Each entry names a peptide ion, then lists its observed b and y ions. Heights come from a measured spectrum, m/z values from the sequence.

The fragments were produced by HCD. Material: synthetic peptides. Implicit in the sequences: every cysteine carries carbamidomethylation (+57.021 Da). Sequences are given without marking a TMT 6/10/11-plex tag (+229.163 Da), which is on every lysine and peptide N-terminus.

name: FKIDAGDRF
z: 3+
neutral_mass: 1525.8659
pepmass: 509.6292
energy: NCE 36
peakList:
- [166.086, 10, "y1"]
- [322.187, 37, "y2"]
- [367.752, 13, "b2++"]
- [377.239, 8, "b1"]
- [424.294, 7, "b3++"]
- [481.807, 94, "b4++"]
- [494.236, 3, "y4"]
- [517.326, 11, "b5++"]
- [545.837, 21, "b6++"]
- [565.273, 79, "y5"]
- [575.825, 18, "y8++"]
- [603.350, 100, "b7++"]
- [680.300, 11, "y6"]
- [793.384, 8, "y7"]

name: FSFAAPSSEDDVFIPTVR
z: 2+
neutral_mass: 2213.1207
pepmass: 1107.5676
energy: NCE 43
peakList:
- [175.119, 63, "y1"]
- [274.187, 14, "y2"]
- [375.235, 3, "y3"]
- [377.239, 73, "b1"]
- [464.271, 100, "b2"]
- [472.288, 67, "y4"]
- [585.372, 12, "y5"]
- [611.339, 89, "b3"]
- [682.376, 94, "b4"]
- [732.440, 10, "y6"]
- [753.413, 58, "b5"]
- [831.509, 59, "y7"]
- [937.498, 4, "b7"]
- [946.536, 26, "y8"]
- [1024.530, 1, "b8"]
- [1061.563, 6, "y9"]
- [1153.573, 1, "b9"]
- [1190.605, 1, "y10"]
- [1268.600, 2, "b10"]
- [1277.637, 3, "y11"]
- [1364.669, 2, "y12"]
- [1383.627, 10, "b11"]
- [1461.722, 9, "y13"]
- [1482.695, 1, "b12"]
- [1532.759, 3, "y14"]
- [1603.796, 2, "y15"]

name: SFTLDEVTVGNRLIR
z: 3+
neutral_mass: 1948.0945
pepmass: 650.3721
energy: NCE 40
peakList:
- [175.119, 100, "y1"]
- [288.203, 9, "y2"]
- [317.202, 24, "b1"]
- [364.730, 2, "y6++"]
- [401.287, 14, "y3"]
- [414.264, 4, "y7++"]
- [464.271, 25, "b2"]
- [464.788, 3, "y8++"]
- [514.322, 14, "y9++"]
- [565.318, 50, "b3"]
- [578.844, 26, "y10++"]
- [671.431, 8, "y5"]
- [678.402, 24, "b4"]
- [728.453, 7, "y6"]
- [774.915, 6, "b12++"]
- [793.429, 84, "b5"]
- [827.521, 5, "y7"]
- [831.457, 3, "b13++"]
- [887.999, 6, "b14++"]
- [922.472, 49, "b6"]
- [928.569, 7, "y8"]
- [1021.540, 7, "b7"]
- [1122.588, 5, "b8"]

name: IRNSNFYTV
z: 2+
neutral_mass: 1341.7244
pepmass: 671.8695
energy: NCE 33
peakList:
- [118.086, 4, "y1"]
- [219.134, 44, "y2"]
- [343.254, 8, "b1"]
- [350.719, 3, "b4++"]
- [382.197, 4, "y3"]
- [407.740, 16, "b5++"]
- [481.274, 58, "b6++"]
- [499.355, 2, "b2"]
- [562.806, 100, "b7++"]
- [613.330, 81, "b8++"]
- [700.430, 1, "b4"]
- [814.473, 9, "b5"]
- [961.542, 20, "b6"]
- [1000.485, 3, "y8"]
- [1124.605, 18, "b7"]
- [1225.653, 3, "b8"]